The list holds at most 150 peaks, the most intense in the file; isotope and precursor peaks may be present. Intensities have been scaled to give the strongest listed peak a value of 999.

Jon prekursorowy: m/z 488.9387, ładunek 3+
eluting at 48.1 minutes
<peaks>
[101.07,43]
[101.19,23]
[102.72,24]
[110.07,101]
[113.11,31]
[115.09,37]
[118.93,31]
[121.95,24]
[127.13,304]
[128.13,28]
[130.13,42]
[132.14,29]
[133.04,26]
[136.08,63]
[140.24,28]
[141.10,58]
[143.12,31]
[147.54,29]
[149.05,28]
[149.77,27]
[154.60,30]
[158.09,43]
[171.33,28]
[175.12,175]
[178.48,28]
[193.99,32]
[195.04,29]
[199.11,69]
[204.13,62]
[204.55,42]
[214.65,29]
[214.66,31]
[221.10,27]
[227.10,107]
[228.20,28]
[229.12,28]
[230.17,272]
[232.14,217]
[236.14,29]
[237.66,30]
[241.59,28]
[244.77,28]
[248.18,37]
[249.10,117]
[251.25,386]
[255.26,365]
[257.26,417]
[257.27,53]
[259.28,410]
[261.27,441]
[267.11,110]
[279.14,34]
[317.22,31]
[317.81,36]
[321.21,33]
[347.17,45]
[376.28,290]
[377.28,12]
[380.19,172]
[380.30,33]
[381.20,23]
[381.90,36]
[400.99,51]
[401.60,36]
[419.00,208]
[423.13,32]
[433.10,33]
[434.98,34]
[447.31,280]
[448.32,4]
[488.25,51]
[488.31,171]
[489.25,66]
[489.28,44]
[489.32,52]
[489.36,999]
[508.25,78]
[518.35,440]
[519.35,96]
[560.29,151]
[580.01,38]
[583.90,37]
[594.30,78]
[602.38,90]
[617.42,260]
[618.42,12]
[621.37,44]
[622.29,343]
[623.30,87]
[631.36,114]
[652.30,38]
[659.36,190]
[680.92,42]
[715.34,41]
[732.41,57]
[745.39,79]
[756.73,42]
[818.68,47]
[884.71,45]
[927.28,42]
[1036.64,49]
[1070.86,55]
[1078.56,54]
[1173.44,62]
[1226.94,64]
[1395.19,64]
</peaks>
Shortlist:
  EHLQNPEVAAK[TMT6plex], 0.99
Modifications: a TMT 6/10/11-plex tag on K11; Elemental formula: C61[13C]4H106N17[15N]O20; Error: +0.5 ppm; Matched intensity: 31%; Organism: Mytilus galloprovincialis; Measured neutral mass: 1463.794 Da; Stretches of unproven order: E1-H2, P6-E7
Fragment annotation:
- Q immonium, 101.07
- H immonium, 110.07
- tag reporter, 127.13
- tag reporter, 128.13
- tag reporter, 130.13
- tag ion, 230.17
- b2-H2O, 249.10
- b2, 267.11
- y1, 376.28
- y1 isotope, 377.28
- b3, 380.19
- b3 isotope, 381.20
- y2, 447.31
- y2 isotope, 448.32
- b4, 508.25
- y3, 518.35
- y3 isotope, 519.35
- a5, 594.30
- y4, 617.42
- y4 isotope, 618.42
- b5, 622.29
- b5 isotope, 623.30

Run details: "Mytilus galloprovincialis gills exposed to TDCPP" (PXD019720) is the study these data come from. Taxon: Mytilus galloprovincialis. Digestion protease: trypsin. What were the spectra measured on? LTQ Orbitrap Elite.